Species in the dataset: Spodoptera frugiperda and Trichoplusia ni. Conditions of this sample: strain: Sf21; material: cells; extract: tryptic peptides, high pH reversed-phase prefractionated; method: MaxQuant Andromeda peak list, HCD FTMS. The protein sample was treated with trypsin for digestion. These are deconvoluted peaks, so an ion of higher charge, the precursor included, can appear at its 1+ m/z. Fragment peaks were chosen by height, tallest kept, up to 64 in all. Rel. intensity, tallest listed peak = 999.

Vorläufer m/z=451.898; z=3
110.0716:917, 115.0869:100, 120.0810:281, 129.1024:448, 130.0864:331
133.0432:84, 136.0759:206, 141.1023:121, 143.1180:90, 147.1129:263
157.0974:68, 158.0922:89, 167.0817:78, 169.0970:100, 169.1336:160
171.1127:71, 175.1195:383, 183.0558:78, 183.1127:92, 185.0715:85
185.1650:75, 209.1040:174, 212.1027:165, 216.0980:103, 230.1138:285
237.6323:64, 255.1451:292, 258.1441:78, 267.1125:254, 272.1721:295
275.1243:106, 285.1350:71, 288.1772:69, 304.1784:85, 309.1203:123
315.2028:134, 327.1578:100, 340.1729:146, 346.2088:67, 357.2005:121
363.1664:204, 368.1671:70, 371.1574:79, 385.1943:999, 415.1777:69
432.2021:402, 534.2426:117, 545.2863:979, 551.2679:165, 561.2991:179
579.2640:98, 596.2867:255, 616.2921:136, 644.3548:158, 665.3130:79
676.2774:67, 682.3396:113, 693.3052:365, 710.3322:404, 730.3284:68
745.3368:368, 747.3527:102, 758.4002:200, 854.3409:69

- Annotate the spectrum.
  175.1195 y1+ +R | 272.1721 y2+ +P | 432.2021 y3+ +C[+57.0215] | 545.2863 y4+ +L | 644.3548 y5+ +V | 758.4002 y6+ +N | 385.1943 b4+ | 596.2867 b6+ +PN | 710.3322 b7+ +N | 158.0922 y1-NH3+ | 255.1451 y2-NH3+ | 415.1777 y3-NH3+ | 368.1671 b4-NH3+ | 579.2640 b6-NH3+ | 693.3052 b7-NH3+ | 357.2005 a4+ | 682.3396 a7+ | 212.1027 int NP | 133.0432 immonium C(cam)

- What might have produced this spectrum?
  #1 RGGNPNNVLC[+57.0215]PR 99%

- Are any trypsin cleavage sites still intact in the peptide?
  1, namely after R1.

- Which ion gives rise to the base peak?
  Assignment for m/z 385.1943: b4+, i.e. the first 4 residues (RGGN), charge 1+.